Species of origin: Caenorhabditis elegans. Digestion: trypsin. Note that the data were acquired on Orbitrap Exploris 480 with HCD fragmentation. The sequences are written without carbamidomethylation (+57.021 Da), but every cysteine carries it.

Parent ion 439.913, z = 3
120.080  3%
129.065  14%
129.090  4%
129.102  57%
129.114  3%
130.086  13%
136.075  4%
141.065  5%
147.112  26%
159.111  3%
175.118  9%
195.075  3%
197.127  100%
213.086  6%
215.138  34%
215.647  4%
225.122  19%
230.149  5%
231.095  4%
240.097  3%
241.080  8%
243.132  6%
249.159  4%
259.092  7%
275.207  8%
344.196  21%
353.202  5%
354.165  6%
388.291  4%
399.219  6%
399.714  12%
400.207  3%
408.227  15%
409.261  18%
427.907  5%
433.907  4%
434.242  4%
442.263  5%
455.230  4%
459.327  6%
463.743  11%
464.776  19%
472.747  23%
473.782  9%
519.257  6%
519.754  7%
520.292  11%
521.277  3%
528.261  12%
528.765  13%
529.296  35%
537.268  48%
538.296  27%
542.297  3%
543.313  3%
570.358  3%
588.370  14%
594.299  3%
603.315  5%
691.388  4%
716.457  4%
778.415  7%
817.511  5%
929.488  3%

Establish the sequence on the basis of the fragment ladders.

Given a precursor m/z of 439.913 and a charge of 3+, the neutral mass equals 1316.717 Da.

Start at 19.018 (water plus a proton) and follow the y series from the C-terminus:
y1 147.112: +128.094 = K
y2 275.207: +128.095 = K
y3 388.291: +113.084 = L/I
y4 459.327: +71.036 = A
y5 588.370: +129.043 = E
y6 716.457: +128.087 = K
y7 817.511: +101.054 = T
Between the last y ion and the whole peptide (MH+): 500.21 = a gap, left open

So far the sequence reads {500.21}TKEALKK, with masses in place of the unread parts. Read L as L or I.

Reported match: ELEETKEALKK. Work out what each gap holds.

The gap of 500.21 is ELEE, calculated 500.212.
Total: 1316.719 Da calculated, 1316.717 Da from the precursor.

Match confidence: 0.99
Explained peaks: 147.112 y1, 275.207 y2, 388.291 y3, 459.327 y4, 588.370 y5, 716.457 y6, 817.511 y7, 409.261 y7 2+, 473.782 y8 2+, 538.296 y9 2+, 243.132 b2, 129.102 y1-H2O, 130.086 y1-NH3, 570.358 y5-H2O, 464.776 y8-H2O 2+, 529.296 y9-H2O 2+, 225.122 b2-H2O, 354.165 b3-H2O, 215.138 a2, 433.907 precursor-H2O 3+, 434.242 precursor-NH3 3+, 442.263 internal KEAL